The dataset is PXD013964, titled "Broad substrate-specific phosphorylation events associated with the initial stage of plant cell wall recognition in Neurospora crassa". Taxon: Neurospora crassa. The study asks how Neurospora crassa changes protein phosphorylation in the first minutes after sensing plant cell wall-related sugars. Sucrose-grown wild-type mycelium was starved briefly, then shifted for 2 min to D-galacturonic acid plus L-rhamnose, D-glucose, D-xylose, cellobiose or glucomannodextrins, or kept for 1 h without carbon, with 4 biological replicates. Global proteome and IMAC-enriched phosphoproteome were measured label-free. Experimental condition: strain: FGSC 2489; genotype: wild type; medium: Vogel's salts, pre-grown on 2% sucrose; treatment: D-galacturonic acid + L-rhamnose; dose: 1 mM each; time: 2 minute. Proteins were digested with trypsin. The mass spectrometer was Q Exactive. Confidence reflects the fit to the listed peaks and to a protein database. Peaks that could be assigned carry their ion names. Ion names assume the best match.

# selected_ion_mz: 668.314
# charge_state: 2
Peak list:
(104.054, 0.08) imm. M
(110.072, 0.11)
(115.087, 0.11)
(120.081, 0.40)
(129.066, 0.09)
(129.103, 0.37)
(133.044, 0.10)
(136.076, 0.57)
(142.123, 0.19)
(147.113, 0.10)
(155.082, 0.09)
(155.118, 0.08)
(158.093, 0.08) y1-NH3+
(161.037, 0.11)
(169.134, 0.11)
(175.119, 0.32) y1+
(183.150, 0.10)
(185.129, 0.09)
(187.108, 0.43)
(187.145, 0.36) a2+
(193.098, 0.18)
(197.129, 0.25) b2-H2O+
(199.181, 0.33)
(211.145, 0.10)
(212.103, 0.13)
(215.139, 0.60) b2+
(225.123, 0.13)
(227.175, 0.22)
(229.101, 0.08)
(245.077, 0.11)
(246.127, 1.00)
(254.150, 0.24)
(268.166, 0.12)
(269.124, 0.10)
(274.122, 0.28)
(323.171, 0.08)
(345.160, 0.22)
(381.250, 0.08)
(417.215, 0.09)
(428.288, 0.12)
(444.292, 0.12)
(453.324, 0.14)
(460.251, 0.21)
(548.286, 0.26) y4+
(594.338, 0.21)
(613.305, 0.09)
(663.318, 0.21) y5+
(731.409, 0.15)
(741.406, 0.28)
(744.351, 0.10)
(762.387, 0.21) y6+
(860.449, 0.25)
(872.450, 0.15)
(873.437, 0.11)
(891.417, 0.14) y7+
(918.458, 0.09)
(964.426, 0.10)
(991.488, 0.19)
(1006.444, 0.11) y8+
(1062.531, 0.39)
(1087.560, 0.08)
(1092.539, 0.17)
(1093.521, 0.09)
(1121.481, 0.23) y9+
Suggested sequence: LTDDEVDEMIR (90%)
Mods: none
Formula: C54H90N14O23S
Calculated mass: 1334.6024 Da
Bonds covered: 7 of 10
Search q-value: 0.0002
Protein: Calmodulin (cmd-1, P61859)
Location: 117-127